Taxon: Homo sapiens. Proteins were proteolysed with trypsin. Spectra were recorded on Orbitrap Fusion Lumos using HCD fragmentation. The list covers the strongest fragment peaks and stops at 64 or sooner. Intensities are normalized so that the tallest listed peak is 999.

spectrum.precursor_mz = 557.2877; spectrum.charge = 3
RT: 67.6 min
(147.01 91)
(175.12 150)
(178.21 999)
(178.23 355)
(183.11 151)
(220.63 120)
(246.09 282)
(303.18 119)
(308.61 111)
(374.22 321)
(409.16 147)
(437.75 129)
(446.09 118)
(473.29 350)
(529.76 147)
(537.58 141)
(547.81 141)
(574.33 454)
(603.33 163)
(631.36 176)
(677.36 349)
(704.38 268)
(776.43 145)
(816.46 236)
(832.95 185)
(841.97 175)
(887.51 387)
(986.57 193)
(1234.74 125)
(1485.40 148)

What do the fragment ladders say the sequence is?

The precursor ion at m/z 557.2877 carries charge 3+, so its neutral mass is 1668.841 Da.

Starting from water plus a proton (19.018), the y series reads from the C-terminus:
y1 175.12: +156.10 = R
y2 303.18: +128.06 = Q
y3 374.22: +71.04 = A
y4 473.29: +99.07 = V
y5 574.33: +101.04 = T
y ion 816.46: +242.13 = perhaps E + L/I, or K + N (order unknown)
y ion 887.51: +71.05 = A
y ion 986.57: +99.06 = V
Going from the last y ion to the whole peptide (MH+): 683.28 = residues not identified by this step

The b-ion series, read from the N-terminus, with a start of 1.007 (one proton):
b2 246.09: +245.08 = perhaps M + N (order unknown)
b3 409.16: +163.07 = Y

Between the cleavages of b 409.16 and y 986.57, by the precursor mass: 275.13 = perhaps F + Q, or K + M(+15.99) (order unknown)

Combined: [245.08 Da]Y[275.13 Da]VA[242.13 Da]TVAQR. These steps give only the mass of each gap.

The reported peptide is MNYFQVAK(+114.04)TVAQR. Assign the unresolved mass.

245.08: MN, 245.083 by calculation
275.13: FQ, 275.127 by calculation
242.13: K(+114.04), 242.138 by calculation
Peptide mass: 1668.841 Da (calculated).

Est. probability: 99%
Peak annotations:
- y1, 175.12
- b2, 246.09
- y2, 303.18
- y3, 374.22
- b3, 409.16
- y4, 473.29
- y5, 574.33
- y10^2+, 631.36
- y11-17^2+, 704.38
- y6, 816.46
- y7, 887.51
- y8, 986.57